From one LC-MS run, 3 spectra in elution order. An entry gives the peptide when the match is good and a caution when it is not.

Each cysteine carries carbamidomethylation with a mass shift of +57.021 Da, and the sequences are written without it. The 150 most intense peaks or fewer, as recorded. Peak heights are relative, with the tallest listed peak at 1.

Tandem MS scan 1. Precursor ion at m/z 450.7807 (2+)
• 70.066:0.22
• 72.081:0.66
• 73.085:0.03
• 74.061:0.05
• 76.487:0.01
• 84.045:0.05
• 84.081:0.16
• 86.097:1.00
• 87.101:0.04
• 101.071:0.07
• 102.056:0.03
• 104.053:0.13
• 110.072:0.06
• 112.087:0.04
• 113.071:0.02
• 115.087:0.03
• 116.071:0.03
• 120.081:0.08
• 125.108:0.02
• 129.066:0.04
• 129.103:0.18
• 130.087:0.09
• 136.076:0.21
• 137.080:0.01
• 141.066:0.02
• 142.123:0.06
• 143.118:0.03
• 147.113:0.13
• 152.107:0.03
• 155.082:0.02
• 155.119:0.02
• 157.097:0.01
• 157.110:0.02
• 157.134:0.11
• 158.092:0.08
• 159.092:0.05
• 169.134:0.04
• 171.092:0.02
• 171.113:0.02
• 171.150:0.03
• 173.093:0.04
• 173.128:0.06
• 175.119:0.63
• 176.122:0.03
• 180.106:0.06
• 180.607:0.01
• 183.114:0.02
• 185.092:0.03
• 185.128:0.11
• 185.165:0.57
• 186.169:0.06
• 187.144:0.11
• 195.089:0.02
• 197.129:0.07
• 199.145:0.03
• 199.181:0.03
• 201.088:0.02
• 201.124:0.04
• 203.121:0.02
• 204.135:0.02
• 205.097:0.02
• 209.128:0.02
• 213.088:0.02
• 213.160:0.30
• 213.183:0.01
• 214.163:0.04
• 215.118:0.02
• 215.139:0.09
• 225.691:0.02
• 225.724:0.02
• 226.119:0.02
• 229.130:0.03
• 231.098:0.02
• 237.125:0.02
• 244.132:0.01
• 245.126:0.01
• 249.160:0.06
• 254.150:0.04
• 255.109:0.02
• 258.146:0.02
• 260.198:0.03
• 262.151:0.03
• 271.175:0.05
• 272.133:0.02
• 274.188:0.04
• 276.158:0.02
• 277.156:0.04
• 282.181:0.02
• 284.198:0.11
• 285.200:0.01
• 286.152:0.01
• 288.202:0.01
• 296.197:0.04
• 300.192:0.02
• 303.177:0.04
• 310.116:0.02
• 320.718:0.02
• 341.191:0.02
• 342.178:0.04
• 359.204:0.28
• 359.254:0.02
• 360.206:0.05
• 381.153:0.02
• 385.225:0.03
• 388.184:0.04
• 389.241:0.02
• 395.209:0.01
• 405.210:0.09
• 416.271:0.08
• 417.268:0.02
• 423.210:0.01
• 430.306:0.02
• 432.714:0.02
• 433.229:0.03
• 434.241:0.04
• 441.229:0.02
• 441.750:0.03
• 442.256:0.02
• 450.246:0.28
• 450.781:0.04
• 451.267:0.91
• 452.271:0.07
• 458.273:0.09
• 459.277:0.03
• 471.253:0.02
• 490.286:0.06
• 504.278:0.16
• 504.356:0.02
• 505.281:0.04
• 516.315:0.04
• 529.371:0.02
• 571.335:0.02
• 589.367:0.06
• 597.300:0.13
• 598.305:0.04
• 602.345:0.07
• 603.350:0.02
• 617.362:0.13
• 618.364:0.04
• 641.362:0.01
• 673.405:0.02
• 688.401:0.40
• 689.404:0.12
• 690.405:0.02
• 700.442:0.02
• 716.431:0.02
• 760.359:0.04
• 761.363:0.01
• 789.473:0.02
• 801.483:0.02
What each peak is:
72.081 → immonium V
73.085 → immonium V+i
74.061 → immonium T
84.045 → immonium E-H2O
86.097 → immonium L/I
87.101 → immonium L/I+i
102.056 → immonium E
112.087 → immonium R-NH3
157.110 → y1-H2O
157.134 → internal LA-CO
158.092 → y1-NH3
173.128 → internal VT-CO
175.119 → y1
176.122 → y1+i
183.114 → internal VT-H2O
185.128 → internal LA
185.165 → a2
186.169 → a2+i
201.124 → internal VT
213.088 → internal TE-H2O
213.160 → b2
214.163 → b2+i
231.098 → internal TE
244.132 → y4-NH3²⁺
284.198 → b3
285.200 → b3+i
286.152 → y2-H2O
388.184 → y3-NH3
405.210 → y3
450.781 → p²⁺
504.278 → y4
505.281 → y4+i
617.362 → y5
618.364 → y5+i
688.401 → y6
689.404 → y6+i
690.405 → y6+2i
801.483 → y7
Possible peptides:
1) VLALVTER (prob. 0.90)
Modified residues: none
Monoisotopic mass: 899.5440 Da
Source protein: Phosphoenolpyruvate-protein phosphotransferase (ptsP, A0ABY6I060)
Probably mixed in: DRLPDYMVPSR, 3+, precursor 450.23. Ions: y2 262.151, b2 272.133, y3 359.204, y4 458.273, b5 597.300, b6 760.359

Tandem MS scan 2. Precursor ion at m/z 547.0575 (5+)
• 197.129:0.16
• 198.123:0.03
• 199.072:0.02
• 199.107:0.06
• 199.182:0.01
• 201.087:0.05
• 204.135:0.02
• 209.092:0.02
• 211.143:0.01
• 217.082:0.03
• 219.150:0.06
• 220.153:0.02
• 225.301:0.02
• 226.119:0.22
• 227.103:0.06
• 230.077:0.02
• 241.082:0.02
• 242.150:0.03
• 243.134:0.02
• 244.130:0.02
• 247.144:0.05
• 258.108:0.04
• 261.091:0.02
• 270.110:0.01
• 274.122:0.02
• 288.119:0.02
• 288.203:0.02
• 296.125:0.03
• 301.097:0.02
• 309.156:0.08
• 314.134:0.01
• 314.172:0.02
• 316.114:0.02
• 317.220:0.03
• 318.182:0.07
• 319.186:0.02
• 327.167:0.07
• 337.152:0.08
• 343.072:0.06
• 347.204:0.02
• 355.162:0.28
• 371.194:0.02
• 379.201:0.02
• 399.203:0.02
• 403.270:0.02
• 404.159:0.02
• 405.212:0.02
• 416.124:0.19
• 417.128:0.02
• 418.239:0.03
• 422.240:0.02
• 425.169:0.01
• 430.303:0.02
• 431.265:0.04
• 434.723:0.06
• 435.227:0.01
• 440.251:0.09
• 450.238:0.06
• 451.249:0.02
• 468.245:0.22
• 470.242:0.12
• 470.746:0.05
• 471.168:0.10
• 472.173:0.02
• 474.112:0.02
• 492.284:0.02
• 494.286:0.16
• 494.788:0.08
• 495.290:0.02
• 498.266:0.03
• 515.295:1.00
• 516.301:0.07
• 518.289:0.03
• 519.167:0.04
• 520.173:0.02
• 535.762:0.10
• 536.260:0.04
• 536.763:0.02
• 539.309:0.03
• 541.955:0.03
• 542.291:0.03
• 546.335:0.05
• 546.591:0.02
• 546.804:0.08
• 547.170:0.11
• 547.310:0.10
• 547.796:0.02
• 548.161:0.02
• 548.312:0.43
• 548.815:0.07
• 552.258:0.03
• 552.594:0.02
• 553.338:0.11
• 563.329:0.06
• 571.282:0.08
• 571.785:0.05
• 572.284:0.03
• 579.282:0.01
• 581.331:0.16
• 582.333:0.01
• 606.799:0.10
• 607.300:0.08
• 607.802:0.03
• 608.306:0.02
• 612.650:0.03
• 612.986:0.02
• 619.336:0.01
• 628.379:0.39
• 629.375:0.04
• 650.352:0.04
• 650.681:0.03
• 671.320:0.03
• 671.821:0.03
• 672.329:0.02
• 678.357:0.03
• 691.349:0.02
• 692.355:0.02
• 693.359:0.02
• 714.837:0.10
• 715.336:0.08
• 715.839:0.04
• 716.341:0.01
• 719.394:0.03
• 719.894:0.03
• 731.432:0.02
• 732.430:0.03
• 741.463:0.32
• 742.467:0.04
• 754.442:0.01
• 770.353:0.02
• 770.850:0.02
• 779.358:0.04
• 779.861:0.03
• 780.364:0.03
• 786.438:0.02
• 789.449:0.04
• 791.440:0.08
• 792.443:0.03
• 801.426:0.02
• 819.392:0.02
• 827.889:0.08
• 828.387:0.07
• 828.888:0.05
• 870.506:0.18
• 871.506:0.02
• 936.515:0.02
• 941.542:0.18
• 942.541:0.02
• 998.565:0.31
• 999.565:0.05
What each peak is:
219.150 → a2
220.153 → a2+i
247.144 → b2
318.182 → b3
319.186 → b3+i
399.203 → y6²⁺
403.270 → a4
431.265 → b4
434.723 → y7²⁺
435.227 → y7²⁺+i
451.249 → y3-NH3
470.242 → y8²⁺
470.746 → y8²⁺+i
535.762 → y9²⁺
536.260 → y9²⁺+i
536.763 → y9²⁺+2i
552.258 → y15³⁺
552.594 → y15³⁺+i
571.282 → y10²⁺
571.785 → y10²⁺+i
572.284 → y10²⁺+2i
606.799 → y11²⁺
607.300 → y11²⁺+i
607.802 → y11²⁺+2i
608.306 → y11²⁺+3i
671.320 → y12²⁺
671.821 → y12²⁺+i
691.349 → b6
692.355 → b6+i
714.837 → y13²⁺
715.336 → y13²⁺+i
715.839 → y13²⁺+2i
716.341 → y13²⁺+3i
770.353 → y14-H2O²⁺
770.850 → y14-H2O²⁺+i
779.358 → y14²⁺
779.861 → y14²⁺+i
780.364 → y14²⁺+2i
827.889 → y15²⁺
828.387 → y15²⁺+i
828.888 → y15²⁺+2i
Possible peptides:
1) FVALMEAGEEPESEAAMAAAEEHRR (prob. 0.90)
Modified residues: none
Monoisotopic mass: 2730.2378 Da

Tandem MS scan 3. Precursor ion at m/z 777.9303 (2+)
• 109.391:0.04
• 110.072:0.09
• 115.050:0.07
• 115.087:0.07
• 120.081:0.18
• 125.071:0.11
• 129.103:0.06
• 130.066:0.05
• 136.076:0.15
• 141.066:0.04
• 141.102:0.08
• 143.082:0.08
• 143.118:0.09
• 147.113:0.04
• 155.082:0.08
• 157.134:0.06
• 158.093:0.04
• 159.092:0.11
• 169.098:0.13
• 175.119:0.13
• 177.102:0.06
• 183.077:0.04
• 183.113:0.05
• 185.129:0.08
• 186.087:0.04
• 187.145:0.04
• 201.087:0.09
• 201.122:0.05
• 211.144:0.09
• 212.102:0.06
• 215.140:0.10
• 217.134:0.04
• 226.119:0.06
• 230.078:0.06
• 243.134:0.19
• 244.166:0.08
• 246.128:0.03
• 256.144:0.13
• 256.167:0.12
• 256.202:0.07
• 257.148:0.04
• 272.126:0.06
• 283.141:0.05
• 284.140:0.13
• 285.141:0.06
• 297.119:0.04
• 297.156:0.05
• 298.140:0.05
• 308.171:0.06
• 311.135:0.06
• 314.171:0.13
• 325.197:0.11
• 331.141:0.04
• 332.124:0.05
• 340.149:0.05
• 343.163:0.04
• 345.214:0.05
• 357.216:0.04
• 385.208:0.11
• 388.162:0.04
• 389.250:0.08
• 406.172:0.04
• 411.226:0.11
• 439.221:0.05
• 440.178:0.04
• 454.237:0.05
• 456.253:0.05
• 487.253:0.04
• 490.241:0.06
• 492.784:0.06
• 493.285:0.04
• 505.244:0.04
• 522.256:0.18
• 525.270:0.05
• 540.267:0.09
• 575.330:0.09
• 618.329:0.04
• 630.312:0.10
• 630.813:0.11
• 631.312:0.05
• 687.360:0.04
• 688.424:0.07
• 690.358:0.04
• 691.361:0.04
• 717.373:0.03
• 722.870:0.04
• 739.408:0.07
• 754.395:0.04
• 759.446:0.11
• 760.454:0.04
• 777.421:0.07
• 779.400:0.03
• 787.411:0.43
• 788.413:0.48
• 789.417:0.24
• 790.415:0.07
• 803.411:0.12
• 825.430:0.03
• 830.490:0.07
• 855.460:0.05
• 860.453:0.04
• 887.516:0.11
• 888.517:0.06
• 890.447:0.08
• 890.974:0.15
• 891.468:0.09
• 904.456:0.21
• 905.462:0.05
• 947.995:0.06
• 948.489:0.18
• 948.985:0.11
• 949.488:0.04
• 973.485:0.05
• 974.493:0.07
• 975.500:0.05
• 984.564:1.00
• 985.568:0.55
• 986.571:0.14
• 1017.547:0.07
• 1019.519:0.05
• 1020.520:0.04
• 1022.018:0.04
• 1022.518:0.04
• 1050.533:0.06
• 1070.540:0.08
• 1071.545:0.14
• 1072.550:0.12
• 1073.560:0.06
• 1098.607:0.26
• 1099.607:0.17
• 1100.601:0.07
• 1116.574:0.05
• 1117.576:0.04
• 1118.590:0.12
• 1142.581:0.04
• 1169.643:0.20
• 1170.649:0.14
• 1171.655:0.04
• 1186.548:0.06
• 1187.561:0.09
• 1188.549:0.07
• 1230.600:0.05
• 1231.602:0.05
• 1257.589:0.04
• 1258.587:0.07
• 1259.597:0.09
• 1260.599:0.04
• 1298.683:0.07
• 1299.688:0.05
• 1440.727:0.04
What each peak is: no ion series assigned
Possible peptides: no peptide assigned

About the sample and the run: Taxon: Streptomyces peucetius subsp. caesius. Proteolysis was carried out with trypsin. Instrument = Q Exactive HF; fragmentation = HCD.